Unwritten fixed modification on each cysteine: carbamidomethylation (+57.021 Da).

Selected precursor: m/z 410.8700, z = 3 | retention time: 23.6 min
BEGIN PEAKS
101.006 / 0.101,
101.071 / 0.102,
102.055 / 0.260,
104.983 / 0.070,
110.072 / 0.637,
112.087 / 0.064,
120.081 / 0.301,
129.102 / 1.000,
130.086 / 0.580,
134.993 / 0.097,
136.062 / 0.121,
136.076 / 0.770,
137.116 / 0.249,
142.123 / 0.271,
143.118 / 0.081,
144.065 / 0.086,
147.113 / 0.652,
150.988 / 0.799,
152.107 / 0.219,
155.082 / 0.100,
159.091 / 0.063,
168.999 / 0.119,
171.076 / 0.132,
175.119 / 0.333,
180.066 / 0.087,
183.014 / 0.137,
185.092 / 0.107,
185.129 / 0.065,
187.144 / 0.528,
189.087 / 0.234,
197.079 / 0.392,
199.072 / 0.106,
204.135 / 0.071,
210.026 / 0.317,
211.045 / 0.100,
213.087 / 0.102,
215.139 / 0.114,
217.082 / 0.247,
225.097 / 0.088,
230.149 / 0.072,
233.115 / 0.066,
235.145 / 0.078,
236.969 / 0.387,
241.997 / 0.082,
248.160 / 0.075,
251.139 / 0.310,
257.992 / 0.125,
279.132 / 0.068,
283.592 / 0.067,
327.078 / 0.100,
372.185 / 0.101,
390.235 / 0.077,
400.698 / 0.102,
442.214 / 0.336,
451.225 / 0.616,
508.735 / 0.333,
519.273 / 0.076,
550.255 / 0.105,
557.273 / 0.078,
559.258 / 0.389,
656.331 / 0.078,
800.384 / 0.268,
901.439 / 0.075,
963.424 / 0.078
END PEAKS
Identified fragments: imm(E) 102.055, imm(H) 110.072, y1-H2O 129.102, y1-NH3 130.086, y1 147.113, a2 187.144, b2 215.139, y2-H2O 230.149, y2 248.160, y5-H2O^2 251.139, y7^2 372.185, y4 390.235, y8^2 400.698, y9-H2O^2 442.214, y9^2 451.225, y10^2 508.735, y5 519.273, y11-H2O^2 550.255, y11^2 559.258, y6 656.331, y8 800.384, y9 901.439
Best match: LTDTGSHEAATK [confident, 99%]
Modified residues: none; Elemental formula: C50H83N15O21; Theoretical neutral mass: 1229.5888 Da; Intensity explained: 48%; Cleavages seen: 10 of 11; Protein match: Dehydrogenase/reductase SDR family member 7 (DHRS7, Q9Y394); Protein positions: 112-123; Neutral mass: 1229.588 Da; Order not shown by the fragments: none

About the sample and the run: Sample origin: Homo sapiens. Proteome characterization of gland-confined prostate tumours and adjacent non-malignant prostate tissue from formalin-fixed paraffin-embedded radical prostatectomy specimens. Each sample was quantified against a spiked-in Super-SILAC standard and fractionated by strong anion exchange; this part holds five samples of six fractions each. Recorded for this sample: material: prostate tissue, formalin-fixed paraffin-embedded; method: Super-SILAC spike-in standard, SAX fractionation, Q Exactive; extract: whole cell protein extract, FASP digest. Fragmentation type: HCD.